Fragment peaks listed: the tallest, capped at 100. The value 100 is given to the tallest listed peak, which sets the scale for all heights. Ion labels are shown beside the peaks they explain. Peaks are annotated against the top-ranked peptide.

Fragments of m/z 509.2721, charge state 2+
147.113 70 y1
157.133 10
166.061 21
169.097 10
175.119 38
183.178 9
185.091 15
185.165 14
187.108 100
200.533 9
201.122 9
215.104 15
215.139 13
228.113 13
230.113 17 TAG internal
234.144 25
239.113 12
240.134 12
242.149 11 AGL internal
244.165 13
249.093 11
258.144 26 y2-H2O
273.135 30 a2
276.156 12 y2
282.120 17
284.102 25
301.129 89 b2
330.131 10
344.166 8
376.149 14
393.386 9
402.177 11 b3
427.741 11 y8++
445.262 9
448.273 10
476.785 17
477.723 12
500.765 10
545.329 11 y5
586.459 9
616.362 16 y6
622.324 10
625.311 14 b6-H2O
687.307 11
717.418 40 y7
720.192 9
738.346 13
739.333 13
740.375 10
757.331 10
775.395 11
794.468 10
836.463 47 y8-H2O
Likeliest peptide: YHTAGLVEK
Assignment confidence: near certain
Modified residues: none
Molecular formula: C46H72N12O14
Calculated mass: 1016.5291 Da
Precursor mass error: +0.5 ppm
Explained intensity: 41%
Cleavages seen: 6 of 8
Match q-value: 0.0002
Source protein: Unconventional myosin-XIX (MYO19, Q96H55)
Position in protein: 538-546
Species: Homo sapiens
Neutral mass: 1016.530 Da
Order not shown by the fragments: G5-V7

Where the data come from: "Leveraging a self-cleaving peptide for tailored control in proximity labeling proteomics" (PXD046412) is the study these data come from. The sample was sourced from Homo sapiens. The sample: material: cells; extract: streptavidin pull-down of biotinylated proteins. enzyme=trypsin. Which instrument? Q Exactive HF. These are deconvoluted peaks, so an ion of higher charge, the precursor included, can appear at its 1+ m/z.